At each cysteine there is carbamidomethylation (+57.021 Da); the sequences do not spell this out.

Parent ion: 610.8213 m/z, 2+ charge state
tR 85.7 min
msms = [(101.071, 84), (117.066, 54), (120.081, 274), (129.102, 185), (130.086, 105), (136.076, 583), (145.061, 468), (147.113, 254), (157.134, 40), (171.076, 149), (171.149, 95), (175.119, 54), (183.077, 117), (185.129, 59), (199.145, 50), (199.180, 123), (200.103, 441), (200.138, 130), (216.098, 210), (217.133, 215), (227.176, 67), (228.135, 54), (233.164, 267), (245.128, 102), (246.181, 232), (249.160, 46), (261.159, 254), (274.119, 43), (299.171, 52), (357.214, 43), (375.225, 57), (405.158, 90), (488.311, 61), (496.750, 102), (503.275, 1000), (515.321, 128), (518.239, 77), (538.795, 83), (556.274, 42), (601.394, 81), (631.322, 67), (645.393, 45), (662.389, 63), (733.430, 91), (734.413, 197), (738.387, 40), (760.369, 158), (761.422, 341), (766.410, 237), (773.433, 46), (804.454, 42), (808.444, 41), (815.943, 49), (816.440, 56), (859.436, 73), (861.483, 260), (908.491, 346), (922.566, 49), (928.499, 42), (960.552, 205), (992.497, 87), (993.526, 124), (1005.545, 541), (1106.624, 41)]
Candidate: SGAPFCLLEVK (confidence 99%)
Chemical formula: C55H89N13O16S | Matched intensity: 53% | Backbone bonds with an ion: 9 of 10 | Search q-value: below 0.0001 | Measured neutral mass: 1219.628 Da | Order not fixed by the main ion series: S1-G2
Fragment matches: a2+ at 117.066; immonium F at 120.081; y1-H2O+ at 129.102; y1-NH3+ at 130.086; b2+ at 145.061; y1+ at 147.113; internal-LL-CO at 199.180; b3+ at 216.098; internal-PF-CO at 217.133; internal-LL at 227.176; internal-PF at 245.128; y2+ at 246.181; y3-H2O+ at 357.214; y3+ at 375.225; internal-PFC at 405.158; y4+ at 488.311; y8++ at 503.275; internal-PFCL at 518.239; y9++ at 538.795; y5+ at 601.394; internal-PFCLLE at 760.369; y6+ at 761.422; y7+ at 908.491; y8+ at 1005.545
Probably co-isolated: IFVGAAFPATVK (2+), giving b2+ at 261.159; y5+ at 515.321; y6+ at 662.389; y7+ at 733.430; y9+ at 861.483; y10+ at 960.552

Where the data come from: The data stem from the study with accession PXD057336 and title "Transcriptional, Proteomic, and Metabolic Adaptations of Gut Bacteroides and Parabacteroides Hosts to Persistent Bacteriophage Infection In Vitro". Digestion: trypsin. Fragment spectra were generated by HCD and measured on Orbitrap Exploris 480.